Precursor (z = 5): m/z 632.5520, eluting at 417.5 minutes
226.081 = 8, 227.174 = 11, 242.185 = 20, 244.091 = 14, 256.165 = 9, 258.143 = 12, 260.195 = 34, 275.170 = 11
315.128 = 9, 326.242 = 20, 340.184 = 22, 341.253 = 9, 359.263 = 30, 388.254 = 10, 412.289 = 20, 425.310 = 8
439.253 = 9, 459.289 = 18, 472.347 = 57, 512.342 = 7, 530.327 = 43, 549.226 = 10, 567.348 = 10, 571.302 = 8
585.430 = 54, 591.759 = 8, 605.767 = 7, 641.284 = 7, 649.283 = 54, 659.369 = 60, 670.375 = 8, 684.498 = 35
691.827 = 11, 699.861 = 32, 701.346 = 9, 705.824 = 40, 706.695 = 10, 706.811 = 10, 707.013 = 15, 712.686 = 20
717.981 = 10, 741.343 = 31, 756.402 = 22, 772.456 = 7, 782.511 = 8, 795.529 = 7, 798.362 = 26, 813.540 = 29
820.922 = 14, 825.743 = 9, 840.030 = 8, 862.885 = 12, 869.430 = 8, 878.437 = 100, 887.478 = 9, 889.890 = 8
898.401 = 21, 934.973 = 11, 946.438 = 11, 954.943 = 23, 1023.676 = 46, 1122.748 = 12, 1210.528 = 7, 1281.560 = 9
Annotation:
* 260.195 = y2 +IK
* 359.263 = y3 +V
* 472.347 = y4 +L
* 585.430 = y5 +L
* 684.498 = y6 +V
* 813.540 = y7 +E
* 1023.676 = y9 +PL
* 512.342 = y9++
* 1122.748 = y10 +V
* 717.981 = y13++ +AIK
* 782.511 = y14++ +E
* 258.143 = b3 +TVG
* 701.346 = b7
* 649.283 = b12++
* 705.824 = b13++ +L
* 741.343 = b14++ +A
* 798.362 = b15++ +N
* 862.885 = b16++ +E
* 898.401 = b17++ +A
* 954.943 = b18++ +I
* 712.686 = b20+++ +KV
* 825.743 = b23+++ +PLE
* 242.185 = y2-H2O
* 341.253 = y3-H2O
* 795.529 = y7-H2O
* 889.890 = b17-NH3++
* 946.438 = b18-NH3++
* 227.174 = internal-LL
* 244.091 = internal-QD
* 315.128 = internal-ANE
* 326.242 = internal-VLL
* 340.184 = internal-PLE
* 412.289 = internal-AIKV
* 425.310 = internal-VLLV
* 439.253 = internal-VPLE
Suggested sequence: TVGGKEETHQDDLANEAIKVPLEVLLVIK
Confidence in the match: 99%
Chemical formula: C140H236N36O46
Calculated mass: 3157.7234 Da
Precursor error: +0.1 ppm
Bond coverage: 17 of 28
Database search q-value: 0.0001
Protein: Signal recognition particle subunit SRP68 (TRIADDRAFT_52953, B3RMW7)
Residues: 2-30
Measured neutral mass: 3157.724 Da

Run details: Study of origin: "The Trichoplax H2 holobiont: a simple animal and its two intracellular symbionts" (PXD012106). The origin of the sample is Trichoplax sp. H2. Experimental condition: material: whole animals. Protease: trypsin. MS/MS on Q Exactive, fragmentation by HCD.